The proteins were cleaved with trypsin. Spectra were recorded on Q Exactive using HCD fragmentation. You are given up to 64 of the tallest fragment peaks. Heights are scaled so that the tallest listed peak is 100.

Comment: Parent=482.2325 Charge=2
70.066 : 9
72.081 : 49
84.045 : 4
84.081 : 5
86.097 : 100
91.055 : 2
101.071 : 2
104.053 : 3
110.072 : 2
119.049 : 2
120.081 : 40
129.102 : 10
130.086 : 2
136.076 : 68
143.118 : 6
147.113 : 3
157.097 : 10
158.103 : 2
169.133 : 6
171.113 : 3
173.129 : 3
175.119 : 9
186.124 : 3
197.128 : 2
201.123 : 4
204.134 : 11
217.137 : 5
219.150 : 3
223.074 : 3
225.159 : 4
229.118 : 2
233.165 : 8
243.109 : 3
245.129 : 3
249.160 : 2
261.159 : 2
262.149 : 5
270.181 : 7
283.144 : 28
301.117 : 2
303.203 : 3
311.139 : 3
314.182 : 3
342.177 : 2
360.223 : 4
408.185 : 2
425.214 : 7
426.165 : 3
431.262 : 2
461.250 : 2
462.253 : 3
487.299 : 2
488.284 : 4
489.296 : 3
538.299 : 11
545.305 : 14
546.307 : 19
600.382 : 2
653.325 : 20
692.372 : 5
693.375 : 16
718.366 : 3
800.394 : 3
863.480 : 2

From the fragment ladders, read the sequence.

Precursor (2+) at m/z 482.2325: neutral mass 962.450 Da.

In the y series, reading runs from the C-terminus and begins at water plus a proton (19.018):
y1 175.119: +156.101 = R
y2 262.149: +87.030 = S
y3 425.214: +163.065 = Y
y4 538.299: +113.085 = L/I
y5 653.325: +115.026 = D
y6 800.394: +147.069 = F
Difference between MH+ and the last y ion: 163.06 = Y

We read the b series from the N-terminus, starting from a proton (1.007):
b2 311.139: +310.132 = a gap, perhaps F + Y
b3 426.165: +115.026 = D

Match: YFDIYSR, calculated mass 962.450 Da. The masses do not tell L from I, so that choice is not read from the ladders.

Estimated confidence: very high
Peak labels: 86.097 is Imm-L/I, 120.081 is Imm-F, 136.076 is Imm-Y, 175.119 is y1, 201.123 is internal-DI-CO, 229.118 is internal-DI, 262.149 is y2, 283.144 is a2, 311.139 is b2, 408.185 is y3-NH3, 425.214 is y3, 426.165 is b3, 538.299 is y4, 653.325 is y5, 800.394 is y6
Looks chimeric with: VGLFGGAGVGK, 2+, precursor 481.28. Ions: 147.113 is y1, 157.097 is b2, 204.134 is y2, 270.181 is b3, 303.203 is y3, 360.223 is y4, 431.262 is y5, 488.284 is y6, 545.305 is y7, 692.372 is y8